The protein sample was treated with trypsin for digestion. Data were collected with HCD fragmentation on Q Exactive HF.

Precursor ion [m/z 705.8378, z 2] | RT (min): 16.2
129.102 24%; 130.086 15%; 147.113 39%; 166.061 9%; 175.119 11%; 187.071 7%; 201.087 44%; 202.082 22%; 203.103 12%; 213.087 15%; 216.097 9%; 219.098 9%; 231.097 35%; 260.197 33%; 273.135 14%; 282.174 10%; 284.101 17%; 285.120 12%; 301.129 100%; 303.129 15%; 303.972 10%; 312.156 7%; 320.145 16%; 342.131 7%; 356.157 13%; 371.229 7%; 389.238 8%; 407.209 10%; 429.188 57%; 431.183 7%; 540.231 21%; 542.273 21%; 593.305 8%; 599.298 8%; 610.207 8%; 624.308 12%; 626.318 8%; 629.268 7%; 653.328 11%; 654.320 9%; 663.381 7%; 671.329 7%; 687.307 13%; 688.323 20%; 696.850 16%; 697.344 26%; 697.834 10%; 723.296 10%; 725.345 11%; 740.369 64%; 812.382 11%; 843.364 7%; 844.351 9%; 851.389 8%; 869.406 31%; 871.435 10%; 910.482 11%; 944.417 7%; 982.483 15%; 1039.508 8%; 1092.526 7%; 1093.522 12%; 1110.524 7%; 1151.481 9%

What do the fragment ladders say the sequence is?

The precursor ion at m/z 705.8378 carries charge 2+, so its neutral mass is 1409.661 Da.

The y-ion series, read from the C-terminus, with a start of 19.018 (water plus a proton):
y1 147.113: +128.095 = K
y2 260.197: +113.084 = L/I
y3 389.238: +129.041 = E
y4 540.231: +150.993 = C(+47.98)
y6 725.345: +185.114 = a gap that could be G + K
y7 812.382: +87.037 = S
y8 869.406: +57.024 = G
y9 982.483: +113.077 = L/I
MH+ exceeds the last y ion by 428.19, corresponding to a gap, left open

b series, read from the N-terminus, starting from a proton (1.007):
b2 301.129: +300.122 = a gap that could be H + Y, or N + W
b3 429.188: +128.059 = Q
b4 542.273: +113.085 = L/I
b5 599.298: +57.025 = G
b(n) 871.435: +272.137 = a gap, left open
b(n) 1151.481: +280.046 = a gap, left open
The last b ion falls 241.18 short of MH+ minus water, which corresponds to a gap that could be K + L/I

Together the steps give (300.122 Da)QLGS(185.114 Da)C[Trioxidation]ELK, with each open stretch written as its mass. L stands for leucine or isoleucine, which have the same mass.

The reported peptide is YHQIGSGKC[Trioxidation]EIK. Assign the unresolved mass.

- YH: calculated 300.122, observed 300.122
- GK: calculated 185.116, observed 185.114
The peptide's calculated mass is 1409.661 Da.

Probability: 90%
Fragment annotation: 301.129 [b2], 429.188 [b3], 147.113 [y1], 260.197 [y2], 869.406 [y8], 129.102 [y1-H2O], 202.082 [int GSG], 542.273 [b4], 540.231 [y4], 982.483 [y9], 130.086 [y1-NH3], 273.135 [a2], 1093.522 [y10-NH3], 624.308 [y11^2], 725.345 [y6], 812.382 [y7], 871.435 [b8], 1151.481 [b10], 599.298 [b5], 851.389 [y8-H2O], 389.238 [y3], 371.229 [y3-H2O], 1092.526 [y10-H2O]